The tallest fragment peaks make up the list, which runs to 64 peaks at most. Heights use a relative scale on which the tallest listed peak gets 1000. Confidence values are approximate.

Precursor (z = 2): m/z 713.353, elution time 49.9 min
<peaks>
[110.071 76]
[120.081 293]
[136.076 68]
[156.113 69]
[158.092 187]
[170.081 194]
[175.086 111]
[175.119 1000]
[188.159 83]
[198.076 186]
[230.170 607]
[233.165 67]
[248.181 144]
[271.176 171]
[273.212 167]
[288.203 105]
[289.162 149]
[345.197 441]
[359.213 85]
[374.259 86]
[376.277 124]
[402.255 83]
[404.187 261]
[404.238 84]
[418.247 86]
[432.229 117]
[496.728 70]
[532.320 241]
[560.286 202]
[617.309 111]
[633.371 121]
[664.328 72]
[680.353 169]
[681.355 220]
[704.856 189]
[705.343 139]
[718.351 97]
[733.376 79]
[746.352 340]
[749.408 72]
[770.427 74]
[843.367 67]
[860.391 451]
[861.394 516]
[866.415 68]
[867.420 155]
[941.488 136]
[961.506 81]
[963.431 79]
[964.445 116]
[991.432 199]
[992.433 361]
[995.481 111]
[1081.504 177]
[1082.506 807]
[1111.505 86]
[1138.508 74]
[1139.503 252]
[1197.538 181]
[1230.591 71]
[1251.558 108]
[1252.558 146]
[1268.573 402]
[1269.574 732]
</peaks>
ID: [+229.1629]-DSQGENMFLR (confident, 99%)
Calculated monoisotopic mass: 1424.6921 Da
Explained intensity: 40%
Cleavages seen: 9 of 9
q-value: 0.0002
Neutral mass: 1424.691 Da
Explained peaks: 120.081 (F immonium), 158.092 (y1-NH3), 175.119 (y1), 230.170 (cleaved tag), 271.176 (y2-NH3), 288.203 (y2), 345.197 (b1), 404.238 (a2), 418.247 (y3-NH3), 432.229 (b2), 560.286 (b3), 617.309 (b4), 680.353 (y5), 718.351 (a5), 746.352 (b5), 843.367 (b6-NH3), 860.391 (b6), 866.415 (y7), 991.432 (b7), 1081.504 (y9), 1138.508 (b8)

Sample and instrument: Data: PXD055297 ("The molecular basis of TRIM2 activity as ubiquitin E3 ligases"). Species listed for the study: Homo sapiens and Mus musculus. Experimental condition: method: TMT isobaric labelling, high pH reversed-phase fractionation, nanoLC-MS/MS DDA; fraction: fraction 7. The enzyme used for digestion was trypsin. Method used for fragmentation: HCD.